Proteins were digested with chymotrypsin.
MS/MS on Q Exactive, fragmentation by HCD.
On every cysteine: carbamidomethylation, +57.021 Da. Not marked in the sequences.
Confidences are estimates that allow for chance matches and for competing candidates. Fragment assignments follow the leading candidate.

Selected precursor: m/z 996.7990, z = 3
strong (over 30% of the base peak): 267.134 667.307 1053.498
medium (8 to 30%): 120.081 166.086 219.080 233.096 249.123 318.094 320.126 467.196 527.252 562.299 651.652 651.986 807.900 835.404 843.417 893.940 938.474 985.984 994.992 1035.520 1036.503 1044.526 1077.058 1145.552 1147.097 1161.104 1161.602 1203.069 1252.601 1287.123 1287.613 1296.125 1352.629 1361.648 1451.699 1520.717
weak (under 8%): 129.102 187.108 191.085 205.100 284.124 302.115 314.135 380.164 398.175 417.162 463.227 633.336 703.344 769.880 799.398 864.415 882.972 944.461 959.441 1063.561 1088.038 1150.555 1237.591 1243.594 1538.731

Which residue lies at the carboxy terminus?
Phenylalanine (F)

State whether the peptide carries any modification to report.
No modifications to list.

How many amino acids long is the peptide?
28 residues.

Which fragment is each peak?
ion	m/z
y1	166.086
y2	267.134
y3	398.175
b2²⁺	129.102
b8	938.474
b9	1053.498
b9²⁺	527.252
b10	1150.555
b15²⁺	807.900
b16²⁺	843.417
b17²⁺	893.940
b18²⁺	944.461
b19²⁺	994.992
b20²⁺	1044.526
b21²⁺	1088.038
b22²⁺	1145.552
b23²⁺	1203.069
b24²⁺	1252.601
b25²⁺	1296.125
b26²⁺	1361.648
y2-H2O	249.123
y3-H2O	380.164
y4-H2O	467.196
b12-NH3	1287.613
b19-H2O²⁺	985.984
b20-H2O²⁺	1035.520
b24-H2O²⁺	1243.594
b25-H2O²⁺	1287.123
b26-H2O²⁺	1352.629
VS internal	187.108
SM-CO internal	191.085
MT-CO internal	205.100
SM internal	219.080
MT internal	233.096
SMT-H2O internal	302.115
SDD internal	318.094
SMT internal	320.126
VSDD internal	417.162
PPGPN internal	463.227
PPGPNV internal	562.299
imm(F)	120.081

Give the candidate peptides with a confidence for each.
KKFGNSEFDPPGPNVATTTVSDDVSMTF (very high)

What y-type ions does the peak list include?
y1, y2 and y3.